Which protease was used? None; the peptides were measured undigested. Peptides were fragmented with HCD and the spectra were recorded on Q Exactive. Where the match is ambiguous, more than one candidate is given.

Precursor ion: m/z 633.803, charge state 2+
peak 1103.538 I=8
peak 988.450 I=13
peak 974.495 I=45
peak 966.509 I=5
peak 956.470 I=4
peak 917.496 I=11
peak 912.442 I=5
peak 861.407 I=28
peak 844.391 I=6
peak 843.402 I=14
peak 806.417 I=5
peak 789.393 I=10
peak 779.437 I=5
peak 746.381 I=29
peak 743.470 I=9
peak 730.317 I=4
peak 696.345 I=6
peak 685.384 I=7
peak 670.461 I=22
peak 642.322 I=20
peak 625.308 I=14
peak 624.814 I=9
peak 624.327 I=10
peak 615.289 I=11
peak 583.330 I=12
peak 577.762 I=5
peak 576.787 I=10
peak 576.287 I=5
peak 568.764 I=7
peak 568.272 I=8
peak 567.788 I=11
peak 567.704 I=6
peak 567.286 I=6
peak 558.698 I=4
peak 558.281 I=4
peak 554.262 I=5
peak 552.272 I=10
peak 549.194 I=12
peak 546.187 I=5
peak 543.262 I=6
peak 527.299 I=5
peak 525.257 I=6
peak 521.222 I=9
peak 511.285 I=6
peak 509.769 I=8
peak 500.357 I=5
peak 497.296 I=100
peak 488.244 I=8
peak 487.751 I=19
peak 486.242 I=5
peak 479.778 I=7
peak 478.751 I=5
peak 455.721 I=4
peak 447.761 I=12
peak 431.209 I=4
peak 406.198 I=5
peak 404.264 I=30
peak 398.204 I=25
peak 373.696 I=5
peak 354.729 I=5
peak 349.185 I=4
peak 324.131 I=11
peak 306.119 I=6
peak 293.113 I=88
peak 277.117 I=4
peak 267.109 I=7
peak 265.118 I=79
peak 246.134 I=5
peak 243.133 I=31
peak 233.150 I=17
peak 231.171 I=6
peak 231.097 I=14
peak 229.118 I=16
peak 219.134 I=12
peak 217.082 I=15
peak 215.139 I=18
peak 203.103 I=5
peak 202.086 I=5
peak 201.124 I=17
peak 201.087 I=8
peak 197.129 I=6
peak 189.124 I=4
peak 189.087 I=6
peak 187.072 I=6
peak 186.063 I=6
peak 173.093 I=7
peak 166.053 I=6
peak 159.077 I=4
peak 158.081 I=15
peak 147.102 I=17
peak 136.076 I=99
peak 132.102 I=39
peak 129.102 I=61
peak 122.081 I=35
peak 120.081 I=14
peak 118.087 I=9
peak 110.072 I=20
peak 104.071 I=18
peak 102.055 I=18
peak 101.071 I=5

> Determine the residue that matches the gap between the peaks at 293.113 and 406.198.
Gap of 113.085 observed, consistent with residue mass 113.084 for leucine or isoleucine (L/I).

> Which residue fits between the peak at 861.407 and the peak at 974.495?
Difference 113.088, in line with leucine or isoleucine (L/I) (residue mass 113.084).

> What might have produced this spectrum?
1. YELDYGKHEL | 99%

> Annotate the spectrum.
102.055,E immonium
110.072,H immonium
132.102,y1
136.076,Y immonium
201.124,LD-CO internal
229.118,LD internal
243.133,y2-H2O
265.118,a2
267.109,HE internal
293.113,b2
349.185,YGK internal
373.696,y6^2+
398.204,y3
406.198,b3
431.209,y7^2+
486.242,YGKH internal
487.751,y8^2+
521.222,b4
543.262,y9-H2O^2+
552.272,y9^2+
746.381,y6
843.402,y7-H2O
844.391,y7-NH3
861.407,y7
974.495,y8
988.450,b8-H2O
1103.538,y9

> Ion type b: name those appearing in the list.
b2, b3 and b4.